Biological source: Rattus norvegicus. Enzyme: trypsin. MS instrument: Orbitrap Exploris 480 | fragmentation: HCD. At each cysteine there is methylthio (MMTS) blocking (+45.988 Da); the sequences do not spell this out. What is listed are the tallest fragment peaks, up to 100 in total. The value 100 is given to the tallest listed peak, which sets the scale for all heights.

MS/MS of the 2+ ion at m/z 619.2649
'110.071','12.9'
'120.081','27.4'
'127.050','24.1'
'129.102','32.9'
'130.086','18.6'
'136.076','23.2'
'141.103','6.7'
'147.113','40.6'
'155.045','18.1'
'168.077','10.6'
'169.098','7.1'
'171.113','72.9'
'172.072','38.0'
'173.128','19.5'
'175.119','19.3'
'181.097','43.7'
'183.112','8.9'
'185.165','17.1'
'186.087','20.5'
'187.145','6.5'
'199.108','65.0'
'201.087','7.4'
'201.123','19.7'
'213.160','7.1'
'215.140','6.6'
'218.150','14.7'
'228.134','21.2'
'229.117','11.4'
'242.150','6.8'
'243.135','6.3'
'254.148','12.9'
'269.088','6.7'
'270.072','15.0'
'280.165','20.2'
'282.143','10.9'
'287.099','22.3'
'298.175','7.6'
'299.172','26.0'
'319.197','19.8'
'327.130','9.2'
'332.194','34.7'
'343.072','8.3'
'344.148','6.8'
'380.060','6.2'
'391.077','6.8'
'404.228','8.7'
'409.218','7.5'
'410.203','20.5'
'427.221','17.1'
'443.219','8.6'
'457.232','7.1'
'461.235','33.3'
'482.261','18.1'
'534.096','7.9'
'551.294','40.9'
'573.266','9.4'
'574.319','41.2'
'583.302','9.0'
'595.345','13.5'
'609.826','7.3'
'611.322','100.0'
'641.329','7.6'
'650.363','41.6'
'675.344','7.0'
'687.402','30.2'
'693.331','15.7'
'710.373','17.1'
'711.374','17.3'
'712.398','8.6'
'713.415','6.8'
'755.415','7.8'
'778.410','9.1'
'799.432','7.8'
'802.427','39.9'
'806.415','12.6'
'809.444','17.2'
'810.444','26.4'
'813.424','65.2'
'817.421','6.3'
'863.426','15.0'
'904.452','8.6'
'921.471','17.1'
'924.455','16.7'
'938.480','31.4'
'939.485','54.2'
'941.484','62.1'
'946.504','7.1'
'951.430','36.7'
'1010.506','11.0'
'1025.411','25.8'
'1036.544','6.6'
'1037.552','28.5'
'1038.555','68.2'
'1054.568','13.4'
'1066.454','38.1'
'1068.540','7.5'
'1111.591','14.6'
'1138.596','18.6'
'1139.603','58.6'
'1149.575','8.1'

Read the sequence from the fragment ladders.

At charge 2+, a precursor m/z of 619.2649 gives a neutral mass of 1236.515 Da.

Here is the y series, read from the C-terminus and starting from water plus a proton (19.018):
y1 147.113: +128.095 = K
y3 332.194: +185.081 = a gap that may be A + N, or G + Q (this step gives no order)
y4 461.235: +129.041 = E
y5 574.319: +113.084 = L/I
y6 687.402: +113.083 = L/I
y7 802.427: +115.025 = D
y8 951.430: +149.003 = C(+45.99)
y9 1066.454: +115.024 = D
Gap between the last y ion and the whole peptide (MH+): 171.07 = a gap that may be G + N (this step gives no order)

b ions in order from the N-terminus, measured from a proton (1.007):
b2 172.072: +171.065 = a gap that may be G + N (this step gives no order)
b3 287.099: +115.027 = D

The steps fix {171.065}DCDLLE{185.081}K, where a mass stands for residues that they leave open. Mass does not tell L from I, so L stands for either.

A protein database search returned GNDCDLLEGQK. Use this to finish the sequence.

Gap 171.065 -> GN (171.064)
Gap 185.081 -> GQ (185.080)
Whole peptide: calculated 1236.511 Da, measured 1236.515.

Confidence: 99%
Peaks accounted for:
m/z 129.102: y1-H2O
m/z 130.086: y1-NH3
m/z 147.113: y1
m/z 155.045: b2-NH3
m/z 172.072: b2
m/z 269.088: b3-H2O
m/z 270.072: b3-NH3
m/z 287.099: b3
m/z 332.194: y3
m/z 380.060: internal-DCD
m/z 461.235: y4
m/z 534.096: b5-NH3
m/z 574.319: y5
m/z 687.402: y6
m/z 802.427: y7
m/z 951.430: y8
m/z 1066.454: y9